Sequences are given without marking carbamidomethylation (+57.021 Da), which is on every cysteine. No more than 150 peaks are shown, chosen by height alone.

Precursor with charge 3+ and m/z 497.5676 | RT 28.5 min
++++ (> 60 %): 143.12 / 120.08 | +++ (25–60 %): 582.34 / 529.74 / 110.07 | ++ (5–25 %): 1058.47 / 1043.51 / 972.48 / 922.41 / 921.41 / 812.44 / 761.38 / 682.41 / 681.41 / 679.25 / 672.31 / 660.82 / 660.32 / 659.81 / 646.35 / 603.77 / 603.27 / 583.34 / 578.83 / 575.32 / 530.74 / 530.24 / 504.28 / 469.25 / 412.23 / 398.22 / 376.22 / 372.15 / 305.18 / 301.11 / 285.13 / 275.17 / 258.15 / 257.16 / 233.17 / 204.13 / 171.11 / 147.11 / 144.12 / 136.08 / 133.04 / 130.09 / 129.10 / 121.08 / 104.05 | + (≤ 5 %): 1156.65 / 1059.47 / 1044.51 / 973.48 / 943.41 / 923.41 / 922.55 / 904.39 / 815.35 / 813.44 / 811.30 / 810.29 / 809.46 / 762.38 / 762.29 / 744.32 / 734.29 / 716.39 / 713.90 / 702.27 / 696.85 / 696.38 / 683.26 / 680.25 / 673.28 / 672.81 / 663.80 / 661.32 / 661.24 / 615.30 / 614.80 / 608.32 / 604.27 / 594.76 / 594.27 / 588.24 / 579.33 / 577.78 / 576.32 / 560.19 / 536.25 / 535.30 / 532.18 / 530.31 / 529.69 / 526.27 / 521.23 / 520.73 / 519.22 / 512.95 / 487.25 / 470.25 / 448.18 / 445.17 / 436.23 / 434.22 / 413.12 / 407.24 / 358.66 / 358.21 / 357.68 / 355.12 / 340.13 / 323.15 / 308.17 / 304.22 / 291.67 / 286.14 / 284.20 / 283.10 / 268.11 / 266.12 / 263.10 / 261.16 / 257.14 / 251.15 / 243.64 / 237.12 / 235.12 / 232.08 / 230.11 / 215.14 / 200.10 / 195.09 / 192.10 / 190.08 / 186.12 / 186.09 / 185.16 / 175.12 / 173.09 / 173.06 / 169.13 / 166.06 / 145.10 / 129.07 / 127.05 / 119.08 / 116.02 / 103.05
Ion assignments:
- y1 +K, 147.11
- y2 +Q, 275.17
- y3 +H, 412.23
- y4 +G, 469.25
- y5 +I, 582.34
- y5^2, 291.67
- y6 +V, 681.41
- y7 +M, 812.44
- y8 +C, 972.48
- y9 +A, 1043.51
- y11^2 +GQ, 614.80
- y12^2 +N[Deamidated], 672.31
- b2 +FN[Deamidated], 263.10
- b4 +GQ, 448.18
- b5 +A, 519.22
- b6 +C, 679.25
- b7 +M, 810.29
- y1-H2O, 129.10
- y1-NH3, 130.09
- y2-H2O, 257.16
- y2-NH3, 258.15
- y10-NH3^2, 577.78
- y12-NH3^2, 663.80
- b6-H2O, 661.24
- N[Deamidated]GQ internal, 301.11
- IGH internal, 308.17
- GHQ internal, 323.15
- N[Deamidated]GQA internal, 372.15
- VIGH internal, 407.24
- IGHQ internal, 436.23
- M immonium, 104.05
- H immonium, 110.07
- F immonium, 120.08
- C(cam) immonium, 133.04
- F immonium iso1, 121.08
- y4 iso1, 470.25
- y5 iso1, 583.34
- y11^2 iso1, 615.30
- y12^2 iso1, 672.81
- b6 iso1, 680.25
- y6 iso1, 682.41
- b7 iso1, 811.30
- y7 iso1, 813.44
- y8 iso1, 973.48
- y9 iso1, 1044.51
Possible sequences:
- FN[Deamidated]GQACMVIGHQK | 99%
Molecular formula: C63H99N19O19S2
Calculated monoisotopic mass: 1489.6806 Da
Error: +0.2 ppm
Share of listed intensity explained: 40%
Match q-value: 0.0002
Protein: Acetyl-coenzyme A carboxylase carboxyl transferase subunit alpha (accA, Q0KCA7)
Location: 105-117
Measured neutral mass: 1489.681 Da
Order not shown by the fragments: G3-Q4

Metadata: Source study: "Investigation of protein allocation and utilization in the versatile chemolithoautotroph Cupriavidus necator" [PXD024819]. Organism of origin: Cupriavidus necator H16. Conditions of this sample: strain: H16 (DSM 428); genome: GCA_000009285.2; material: whole cells; setting: chemostat steady state; medium: minimal medium, ammonium limitation (fructose carbon source); dilution rate: 0.25 per hour. Proteolytic enzyme: trypsin. Peptides were fragmented with HCD and the spectra were recorded on Q Exactive HF.